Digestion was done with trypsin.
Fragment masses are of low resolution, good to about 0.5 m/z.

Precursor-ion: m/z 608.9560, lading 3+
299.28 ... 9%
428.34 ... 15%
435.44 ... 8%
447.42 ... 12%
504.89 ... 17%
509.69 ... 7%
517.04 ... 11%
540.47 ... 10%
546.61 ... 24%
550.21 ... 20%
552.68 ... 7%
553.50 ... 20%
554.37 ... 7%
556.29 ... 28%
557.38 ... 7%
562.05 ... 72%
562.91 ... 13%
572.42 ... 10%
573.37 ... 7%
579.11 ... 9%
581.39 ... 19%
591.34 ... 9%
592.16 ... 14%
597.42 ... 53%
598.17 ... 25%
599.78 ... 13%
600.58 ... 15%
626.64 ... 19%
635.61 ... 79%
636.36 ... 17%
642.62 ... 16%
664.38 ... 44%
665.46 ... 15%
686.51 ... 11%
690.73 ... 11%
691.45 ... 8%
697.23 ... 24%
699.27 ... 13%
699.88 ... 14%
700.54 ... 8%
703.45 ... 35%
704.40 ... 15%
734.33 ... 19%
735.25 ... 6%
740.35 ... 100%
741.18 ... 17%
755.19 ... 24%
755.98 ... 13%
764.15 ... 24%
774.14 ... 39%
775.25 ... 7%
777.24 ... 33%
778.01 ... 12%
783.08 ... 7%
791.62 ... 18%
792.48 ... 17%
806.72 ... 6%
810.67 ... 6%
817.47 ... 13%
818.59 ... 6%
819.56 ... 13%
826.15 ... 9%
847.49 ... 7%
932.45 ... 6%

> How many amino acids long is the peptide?
Residues: 15.

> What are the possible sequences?
* GLQEQFNDTQNDFIR	99%

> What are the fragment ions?
435.44 y3
550.21 y4
664.38 y5
792.48 y6
447.42 y7(2+)
504.89 y8(2+)
562.05 y9(2+)
635.61 y10(2+)
699.27 y11(2+)
764.15 y12(2+)
299.28 b3
428.34 b4
556.29 b5
703.45 b6
817.47 b7
932.45 b8
581.39 b10(2+)
826.15 b14(2+)
572.42 b10-H2O(2+)
557.38 b5 13C
665.46 y5 13C
704.40 b6 13C
818.59 b7 13C

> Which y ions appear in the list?
y3, y4, y5, y6, y7, y8, y9, y10, y11 and y12.

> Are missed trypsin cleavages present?
No site was missed.

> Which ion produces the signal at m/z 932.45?
The m/z 932.45 peak is b8, meaning the first 8 residues (GLQEQFND), charge 1+.